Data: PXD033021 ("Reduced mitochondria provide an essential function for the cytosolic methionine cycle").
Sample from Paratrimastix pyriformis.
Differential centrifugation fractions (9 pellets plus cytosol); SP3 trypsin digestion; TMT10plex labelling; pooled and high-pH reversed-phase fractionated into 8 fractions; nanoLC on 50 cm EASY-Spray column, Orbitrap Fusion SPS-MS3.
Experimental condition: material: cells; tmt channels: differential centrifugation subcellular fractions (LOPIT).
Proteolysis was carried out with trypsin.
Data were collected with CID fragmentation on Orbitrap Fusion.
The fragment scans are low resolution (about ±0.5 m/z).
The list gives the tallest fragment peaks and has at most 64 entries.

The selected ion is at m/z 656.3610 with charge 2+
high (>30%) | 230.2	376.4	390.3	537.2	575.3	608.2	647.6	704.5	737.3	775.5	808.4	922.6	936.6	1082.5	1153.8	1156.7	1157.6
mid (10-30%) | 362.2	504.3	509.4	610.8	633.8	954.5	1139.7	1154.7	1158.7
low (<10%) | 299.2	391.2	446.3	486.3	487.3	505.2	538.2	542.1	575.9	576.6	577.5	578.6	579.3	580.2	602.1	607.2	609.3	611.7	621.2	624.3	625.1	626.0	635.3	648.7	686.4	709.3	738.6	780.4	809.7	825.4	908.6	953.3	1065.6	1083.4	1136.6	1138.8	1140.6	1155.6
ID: [TMT6plex]-C[Carbamidomethyl]FAEAQK[TMT6plex], 99%
Calculated monoisotopic mass: 1310.7059 Da
Mass error: +1.2 ppm
Explained intensity: 59%
Bond coverage: 6 of 6
Protein: RING-type domain-containing protein (PAPYR_2627, A0ABQ8UUW8)
Taxon: Paratrimastix pyriformis
Observed mass: 1310.707 Da
Order taken from the database: none
Peak assignments: 575.3 (y3), 737.3 (b4), 922.6 (y6), 775.5 (y5), 647.6 (parent-H2O²⁺), 390.3 (b1), 376.4 (y1), 704.5 (y4), 608.2 (b3), 936.6 (b6), 537.2 (b2), 808.4 (b5), 504.3 (y2), 362.2 (a1), 509.4 (a2), 709.3 (a4), 487.3 (y2-NH3), 686.4 (y4-H2O), 486.3 (y2-H2O), 609.3 (b3 M+1), 391.2 (b1 M+1), 538.2 (b2 M+1), 505.2 (y2 M+1)